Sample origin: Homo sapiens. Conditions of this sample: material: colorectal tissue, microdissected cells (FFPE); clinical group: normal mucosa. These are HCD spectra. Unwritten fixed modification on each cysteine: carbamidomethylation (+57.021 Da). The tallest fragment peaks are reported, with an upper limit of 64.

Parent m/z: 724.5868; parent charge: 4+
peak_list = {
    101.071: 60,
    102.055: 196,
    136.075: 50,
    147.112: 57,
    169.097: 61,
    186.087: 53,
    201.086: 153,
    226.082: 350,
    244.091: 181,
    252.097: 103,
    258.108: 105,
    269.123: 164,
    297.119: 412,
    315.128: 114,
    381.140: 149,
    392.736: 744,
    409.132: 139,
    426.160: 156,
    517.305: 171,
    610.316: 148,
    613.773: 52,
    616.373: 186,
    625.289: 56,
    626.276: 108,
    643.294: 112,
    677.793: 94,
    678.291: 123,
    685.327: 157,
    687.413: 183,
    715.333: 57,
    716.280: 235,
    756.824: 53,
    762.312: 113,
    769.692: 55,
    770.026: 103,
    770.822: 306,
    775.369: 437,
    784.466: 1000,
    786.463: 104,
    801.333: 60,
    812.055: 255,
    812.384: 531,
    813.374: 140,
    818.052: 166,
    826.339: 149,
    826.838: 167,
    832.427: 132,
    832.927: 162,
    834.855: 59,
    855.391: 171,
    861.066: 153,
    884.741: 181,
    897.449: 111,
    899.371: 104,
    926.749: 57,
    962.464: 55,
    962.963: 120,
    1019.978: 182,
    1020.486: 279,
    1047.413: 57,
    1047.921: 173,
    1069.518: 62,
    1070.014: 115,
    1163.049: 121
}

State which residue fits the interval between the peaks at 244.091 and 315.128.
Here the gap is 71.037, a match for alanine (A) with its residue mass of 71.037.

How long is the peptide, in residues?
26 residues long.

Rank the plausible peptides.
ENAEQGEVDMESHRNANAEPAVQRTL (confident, 99%)

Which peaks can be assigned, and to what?
Q immonium	101.07
a1	102.06
int(PA)	169.10
int(NA)	186.09
int(AE)	201.09
b2-18	226.08
b2	244.09
int(EQ)	258.11
b3-18	297.12
b3	315.13
y7(2+)	392.74
b4-18	426.16
y4	517.31
y5	616.37
y6	687.41
y21(3+)	775.37
y7	784.47
y22(3+)	818.05
y15(2+)	832.43
y15(2+) 13C	832.93
y23(3+)	861.07
y24(3+)	884.74
b16(2+)	899.37
y17(2+)	962.46
y17(2+) 13C	962.96
y18(2+)	1019.98
y18(2+) 13C	1020.49
b19-18(2+)	1047.41
b19-17(2+)	1047.92
y19(2+)	1069.52
y19(2+) 13C	1070.01

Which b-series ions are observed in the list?
b2, b3 and b16.

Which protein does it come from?
CD99 antigen (CD99, P14209), residues 157 to 182.

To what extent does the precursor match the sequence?
Error -1.1 ppm vs. calculated m/z 724.5876.

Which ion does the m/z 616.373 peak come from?
At m/z 616.373 the ion is y5, which denotes the last 5 residues (VQRTL), charge 1+.